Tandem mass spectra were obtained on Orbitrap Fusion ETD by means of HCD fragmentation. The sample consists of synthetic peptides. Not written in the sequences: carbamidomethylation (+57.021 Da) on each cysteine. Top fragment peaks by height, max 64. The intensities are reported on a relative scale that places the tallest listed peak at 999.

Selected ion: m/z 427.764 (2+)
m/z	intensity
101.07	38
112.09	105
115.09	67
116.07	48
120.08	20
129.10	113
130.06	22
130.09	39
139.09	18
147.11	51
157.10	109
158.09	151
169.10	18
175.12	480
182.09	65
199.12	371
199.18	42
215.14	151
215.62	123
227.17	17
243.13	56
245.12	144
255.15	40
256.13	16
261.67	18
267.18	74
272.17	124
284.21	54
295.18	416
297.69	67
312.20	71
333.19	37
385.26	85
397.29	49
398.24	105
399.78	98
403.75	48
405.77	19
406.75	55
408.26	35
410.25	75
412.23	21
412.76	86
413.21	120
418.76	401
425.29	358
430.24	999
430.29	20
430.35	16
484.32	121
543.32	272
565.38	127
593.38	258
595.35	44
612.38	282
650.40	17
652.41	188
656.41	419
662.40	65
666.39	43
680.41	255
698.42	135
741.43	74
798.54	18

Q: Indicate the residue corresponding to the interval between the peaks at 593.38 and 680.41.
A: Observed 87.03, residue mass 87.03, matched to serine (S).

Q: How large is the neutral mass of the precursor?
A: Mass (neutral) 853.513 Da, computed as (m/z − 1.00728) × 2.

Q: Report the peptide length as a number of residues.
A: Residue count: 7.

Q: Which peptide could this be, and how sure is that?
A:
* (ac)-RLLPASR [0.90]

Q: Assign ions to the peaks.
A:
immonium R-NH3 112.09
y1-NH3 158.09
int. PA 169.10
y1 175.12
b1 199.12
int. LL-CO 199.18
y4^2 215.62
int. LL 227.17
y2-NH3 245.12
int. PAS 256.13
b4^2 261.67
a2 284.21
b2-NH3 295.18
b2 312.20
y3 333.19
a3 397.29
b3-NH3 408.26
y4-H2O 412.23
y4-NH3 413.21
precursor-H2O^2 418.76
b3 425.29
y4 430.24
y5 543.32
a5 565.38
b5 593.38
a6 652.41
y6 656.41
b6-H2O 662.40
b6 680.41

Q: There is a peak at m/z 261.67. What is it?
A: At m/z 261.67: b4^2, corresponding to the first 4 residues (RLLP), charge 2+.

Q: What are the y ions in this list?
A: y1, y3, y4, y5 and y6.